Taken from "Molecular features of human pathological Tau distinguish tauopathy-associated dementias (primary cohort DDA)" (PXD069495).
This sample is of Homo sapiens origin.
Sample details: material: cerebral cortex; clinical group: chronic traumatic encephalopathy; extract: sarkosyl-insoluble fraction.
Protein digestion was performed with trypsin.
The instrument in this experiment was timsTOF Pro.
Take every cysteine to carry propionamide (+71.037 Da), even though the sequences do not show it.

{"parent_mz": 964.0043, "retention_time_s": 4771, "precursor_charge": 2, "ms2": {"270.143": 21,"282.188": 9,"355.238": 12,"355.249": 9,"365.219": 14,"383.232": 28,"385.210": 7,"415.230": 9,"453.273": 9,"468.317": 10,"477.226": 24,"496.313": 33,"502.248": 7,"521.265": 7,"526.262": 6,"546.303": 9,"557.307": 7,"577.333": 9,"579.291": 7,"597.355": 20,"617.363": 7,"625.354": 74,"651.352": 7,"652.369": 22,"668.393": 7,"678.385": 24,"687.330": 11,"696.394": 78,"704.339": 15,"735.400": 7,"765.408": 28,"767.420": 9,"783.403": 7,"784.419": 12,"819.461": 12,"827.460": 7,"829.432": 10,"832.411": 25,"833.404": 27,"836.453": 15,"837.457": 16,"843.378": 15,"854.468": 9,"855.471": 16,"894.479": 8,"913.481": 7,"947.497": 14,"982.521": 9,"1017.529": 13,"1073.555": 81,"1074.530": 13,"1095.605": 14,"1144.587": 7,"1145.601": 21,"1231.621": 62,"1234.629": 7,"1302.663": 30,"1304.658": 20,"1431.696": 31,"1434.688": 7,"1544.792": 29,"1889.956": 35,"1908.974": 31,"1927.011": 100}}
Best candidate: TPAILEASAGAIQNLCAGR [high]
Modifications: only the fixed ones
Chemical formula: C81H139N25O27S
Mass error: -2.7 ppm
Intensity explained: 64%
Backbone bonds with an ion: 12 of 18
Protein: Catenin delta-1 (CTNND1, O60716)
Species: Homo sapiens
Residues whose order the peaks leave open: P2-A3, G10-A11, N14-L15, C16-R19
Ions assigned: 270.14 b3 | 365.22 b4-H2O | 383.23 b4 | 468.32 a5 | 477.23 y4 | 496.31 b5 | 625.35 b6 | 678.39 b7-H2O | 687.33 y6-NH3 | 696.39 b7 | 704.34 y6 | 765.41 b8-H2O | 829.43 y16^2+ | 832.41 y7 | 836.45 b9-H2O | 837.46 b9-H2O iso1 | 854.47 b9 | 913.48 y18^2+ | 982.52 b11 | 1073.56 y10 | 1095.61 b12 | 1144.59 y11 | 1231.62 y12 | 1302.66 y13 | 1431.70 y14 | 1544.79 y15 | 1927.01 p